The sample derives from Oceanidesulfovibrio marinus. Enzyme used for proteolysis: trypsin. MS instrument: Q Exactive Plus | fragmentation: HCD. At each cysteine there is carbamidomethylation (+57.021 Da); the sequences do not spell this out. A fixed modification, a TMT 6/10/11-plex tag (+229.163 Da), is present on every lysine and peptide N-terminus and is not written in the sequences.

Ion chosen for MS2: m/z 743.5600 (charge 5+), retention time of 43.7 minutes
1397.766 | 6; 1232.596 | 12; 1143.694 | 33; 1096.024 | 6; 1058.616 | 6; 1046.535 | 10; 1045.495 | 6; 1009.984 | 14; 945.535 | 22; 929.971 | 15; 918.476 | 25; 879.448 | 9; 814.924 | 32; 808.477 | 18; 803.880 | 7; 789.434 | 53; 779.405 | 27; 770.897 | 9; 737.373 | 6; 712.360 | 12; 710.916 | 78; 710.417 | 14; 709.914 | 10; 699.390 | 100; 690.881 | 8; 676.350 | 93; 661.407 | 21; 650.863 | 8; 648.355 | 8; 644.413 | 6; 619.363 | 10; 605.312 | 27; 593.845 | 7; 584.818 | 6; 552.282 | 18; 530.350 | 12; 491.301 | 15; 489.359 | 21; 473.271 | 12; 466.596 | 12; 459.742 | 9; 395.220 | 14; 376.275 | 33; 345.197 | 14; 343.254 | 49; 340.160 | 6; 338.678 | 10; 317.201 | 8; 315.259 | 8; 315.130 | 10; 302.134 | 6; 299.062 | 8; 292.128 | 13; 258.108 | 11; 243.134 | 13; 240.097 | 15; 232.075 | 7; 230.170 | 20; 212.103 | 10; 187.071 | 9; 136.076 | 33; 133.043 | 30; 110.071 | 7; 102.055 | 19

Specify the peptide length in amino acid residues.
Length: 29 residues.

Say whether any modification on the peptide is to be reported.
No, none to report.

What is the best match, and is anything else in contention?
DPYALEQGEYQTACTEACPNGAIHFGDLK (very high, 99%)

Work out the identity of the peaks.
376.275 is y1; 489.359 is y2; 661.407 is y4; 808.477 is y5; 945.535 is y6; 473.271 is y6++; 1058.616 is y7; 593.845 is y9++; 650.863 is y10++; 1397.766 is y11; 699.390 is y11++; 466.596 is y11+++; 779.405 is y12++; 814.924 is y13++; 879.448 is y14++; 929.971 is y15++; 1009.984 is y16++; 1045.495 is y17++; 1096.024 is y18++; 345.197 is b1; 605.312 is b3; 676.350 is b4; 789.434 is b5; 918.476 is b6; 1046.535 is b7; 1232.596 is b9; 690.881 is y11-NH3++; 770.897 is y12-NH3++; 317.201 is a1; 648.355 is a4; 187.071 is internal-GE; 212.103 is internal-PN; 232.075 is internal-AC; 240.097 is internal-EQ-H2O; 243.134 is internal-LE; 258.108 is internal-EQ; 292.128 is internal-YQ; 302.134 is internal-TEA; 315.130 is internal-EQG; 340.160 is internal-PNGA; 102.055 is Imm-E; 110.071 is Imm-H; 133.043 is Imm-C(cam); 136.076 is Imm-Y; 230.170 is tag ion

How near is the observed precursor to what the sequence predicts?
The expected m/z is 743.5581, making the error +2.5 ppm.

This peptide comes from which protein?
4Fe-4S dicluster domain-containing protein (E8L03_08250, A0ABX6NH36), residues 175 to 203; the same sequence is also encoded elsewhere (other genes: 1).

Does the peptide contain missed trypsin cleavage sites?
No.